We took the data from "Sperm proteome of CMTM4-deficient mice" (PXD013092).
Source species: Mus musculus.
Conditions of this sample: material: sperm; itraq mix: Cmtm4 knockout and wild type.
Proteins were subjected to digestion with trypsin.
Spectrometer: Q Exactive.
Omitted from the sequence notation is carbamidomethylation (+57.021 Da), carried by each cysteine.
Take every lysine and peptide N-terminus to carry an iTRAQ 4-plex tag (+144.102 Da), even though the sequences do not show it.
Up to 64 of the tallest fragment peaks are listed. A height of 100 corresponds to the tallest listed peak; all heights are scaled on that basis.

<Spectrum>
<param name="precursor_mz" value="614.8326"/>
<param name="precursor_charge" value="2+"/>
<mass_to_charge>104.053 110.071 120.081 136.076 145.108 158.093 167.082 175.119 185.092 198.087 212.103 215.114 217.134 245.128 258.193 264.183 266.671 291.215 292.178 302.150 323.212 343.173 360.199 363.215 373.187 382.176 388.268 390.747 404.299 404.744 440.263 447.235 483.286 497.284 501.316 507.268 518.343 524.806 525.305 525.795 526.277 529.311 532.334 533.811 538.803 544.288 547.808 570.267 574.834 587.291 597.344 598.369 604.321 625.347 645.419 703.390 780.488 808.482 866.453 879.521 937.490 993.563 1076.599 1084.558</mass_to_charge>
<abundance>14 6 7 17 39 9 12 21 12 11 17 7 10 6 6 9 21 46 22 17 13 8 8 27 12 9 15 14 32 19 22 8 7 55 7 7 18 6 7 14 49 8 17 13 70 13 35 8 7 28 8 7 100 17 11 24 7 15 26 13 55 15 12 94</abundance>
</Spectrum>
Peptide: FAYVPFGAGR (firm)
Mods: only the fixed ones; Precursor mass error: -1.3 ppm; Cleavages seen: 7 of 9; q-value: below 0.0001; From protein: Lanosterol 14-alpha demethylase (Cyp51a1, Q8K0C4)
Peak labels: y(1) +R at 175.119, y(4) +GAG at 360.199, y(5) +F at 507.268, y(6) +P at 604.321, y(7) +V at 703.390, y(8) +Y at 866.453, y(9) +A at 937.490, b(1) +F at 292.178, b(2) +A at 363.215, b(3) +Y at 526.277, b(4) +V at 625.347, y(1)-NH3 at 158.093, y(2)-NH3 at 215.114, y(4)-NH3 at 343.173, y(6)-NH3 at 587.291, a(1) at 264.183, PFG internal at 302.150, PFGA internal at 373.187, immonium F at 120.081, immonium Y at 136.076, whole tag at 145.108